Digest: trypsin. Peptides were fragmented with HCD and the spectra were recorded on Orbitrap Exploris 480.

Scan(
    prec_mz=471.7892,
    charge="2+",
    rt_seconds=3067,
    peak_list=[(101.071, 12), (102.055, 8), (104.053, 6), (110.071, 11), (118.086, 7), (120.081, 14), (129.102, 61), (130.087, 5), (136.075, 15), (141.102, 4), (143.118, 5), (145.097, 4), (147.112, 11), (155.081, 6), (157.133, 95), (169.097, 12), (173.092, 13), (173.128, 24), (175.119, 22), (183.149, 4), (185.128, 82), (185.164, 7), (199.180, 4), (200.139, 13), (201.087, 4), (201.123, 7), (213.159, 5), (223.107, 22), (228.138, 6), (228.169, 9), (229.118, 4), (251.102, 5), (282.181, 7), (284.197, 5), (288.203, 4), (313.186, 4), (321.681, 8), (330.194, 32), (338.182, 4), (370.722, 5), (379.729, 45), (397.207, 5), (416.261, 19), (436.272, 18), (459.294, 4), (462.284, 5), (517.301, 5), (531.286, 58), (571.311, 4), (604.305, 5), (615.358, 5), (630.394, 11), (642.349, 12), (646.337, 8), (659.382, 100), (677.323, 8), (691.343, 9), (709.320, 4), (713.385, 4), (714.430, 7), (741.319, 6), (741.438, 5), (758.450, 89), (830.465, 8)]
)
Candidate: LAQVTAALR (tentative)
Precursor neutral mass: 941.564 Da
What each peak is:
| m/z | ion |
|---|---|
| 175.119 | y1 |
| 288.203 | y2 |
| 630.394 | y6 |
| 758.450 | y7 |
| 379.729 | y7²⁺ |
| 185.128 | b2 |
| 313.186 | b3 |
| 370.722 | y7-H2O²⁺ |
| 157.133 | a2 |
| 101.071 | imm Q |